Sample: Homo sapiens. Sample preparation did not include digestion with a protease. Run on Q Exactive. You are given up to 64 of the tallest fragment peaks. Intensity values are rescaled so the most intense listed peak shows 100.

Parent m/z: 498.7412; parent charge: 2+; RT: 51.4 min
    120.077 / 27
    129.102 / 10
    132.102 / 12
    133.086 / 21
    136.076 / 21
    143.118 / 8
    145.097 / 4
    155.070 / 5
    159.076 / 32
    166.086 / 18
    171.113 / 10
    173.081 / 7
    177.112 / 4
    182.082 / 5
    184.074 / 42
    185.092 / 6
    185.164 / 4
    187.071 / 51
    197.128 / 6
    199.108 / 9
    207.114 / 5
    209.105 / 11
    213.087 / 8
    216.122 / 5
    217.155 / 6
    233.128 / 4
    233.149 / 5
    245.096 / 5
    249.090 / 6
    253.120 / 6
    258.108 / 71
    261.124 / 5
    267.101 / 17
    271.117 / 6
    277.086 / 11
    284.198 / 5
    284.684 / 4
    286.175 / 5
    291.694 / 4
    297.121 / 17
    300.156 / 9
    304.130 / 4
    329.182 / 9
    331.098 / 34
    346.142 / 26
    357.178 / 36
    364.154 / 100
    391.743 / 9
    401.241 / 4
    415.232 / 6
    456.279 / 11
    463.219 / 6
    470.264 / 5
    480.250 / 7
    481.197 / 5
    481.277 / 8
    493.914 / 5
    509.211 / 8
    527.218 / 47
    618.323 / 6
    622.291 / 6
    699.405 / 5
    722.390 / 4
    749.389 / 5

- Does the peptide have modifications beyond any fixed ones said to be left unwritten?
  Yes. The peptide carries the following: oxidation on M9.

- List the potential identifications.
  DAAVIYPTM[Oxidation] (near certain, 99%)

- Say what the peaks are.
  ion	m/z
y3	364.154
b3	258.108
b2	187.071
y4	527.218
b4	357.178
a2	159.076
y3-H2O	346.142
immonium Y	136.076
y2	267.101
int(AV)	171.113
int(PT)	199.108
y3-CH4SO	300.156
a4	329.182
int(AV-CO)	143.118
y4-H2O	509.211
y2-H2O	249.090
y4-CH4SO	463.219
y5-H2O	622.291
b5	470.264
int(YP)	261.124
int(AVI)	284.198
int(YP-CO)	233.128

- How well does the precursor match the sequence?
  We calculate m/z 498.7390, so the error is +4.5 ppm.